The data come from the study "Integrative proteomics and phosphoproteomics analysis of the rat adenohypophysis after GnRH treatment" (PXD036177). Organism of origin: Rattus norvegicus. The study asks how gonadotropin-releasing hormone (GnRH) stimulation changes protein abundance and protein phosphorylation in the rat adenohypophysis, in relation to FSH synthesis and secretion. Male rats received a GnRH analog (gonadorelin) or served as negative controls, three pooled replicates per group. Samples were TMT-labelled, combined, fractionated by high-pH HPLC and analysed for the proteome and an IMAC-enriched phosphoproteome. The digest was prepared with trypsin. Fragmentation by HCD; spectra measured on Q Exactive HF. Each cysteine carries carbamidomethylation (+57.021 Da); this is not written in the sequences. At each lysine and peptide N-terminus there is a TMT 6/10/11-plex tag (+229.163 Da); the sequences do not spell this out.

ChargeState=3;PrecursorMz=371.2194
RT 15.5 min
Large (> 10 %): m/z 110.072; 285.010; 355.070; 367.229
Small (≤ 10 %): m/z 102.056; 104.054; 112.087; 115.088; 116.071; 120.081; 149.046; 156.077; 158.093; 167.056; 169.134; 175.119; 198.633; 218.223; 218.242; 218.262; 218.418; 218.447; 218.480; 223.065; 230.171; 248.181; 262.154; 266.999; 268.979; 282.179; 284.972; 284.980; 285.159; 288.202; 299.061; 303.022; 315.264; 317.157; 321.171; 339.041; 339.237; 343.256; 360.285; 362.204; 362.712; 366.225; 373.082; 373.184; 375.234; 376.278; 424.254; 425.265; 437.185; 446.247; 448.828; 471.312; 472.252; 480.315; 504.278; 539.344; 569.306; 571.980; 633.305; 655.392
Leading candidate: LQHELSR
Probability: 0.99
Other contenders: n/a
PTMs: only the fixed ones; Calculated mass: 1110.6348 Da; Precursor error: +1.4 ppm; Share of listed intensity explained: 18%; Cleavages seen: 6 of 6; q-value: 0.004; From protein: Golgin subfamily A member 4 (Golga4, Q5U4E6); Protein positions: 502-508
Explained peaks: imm H 110.072, whole tag 230.171, y1 175.119, b2 471.312, y4 504.278, b1 343.256, y3 375.234, y1-NH3 158.093, imm R-NH3 112.087, imm E 102.056, y5 2+ 321.171, y2 262.154, a1 315.264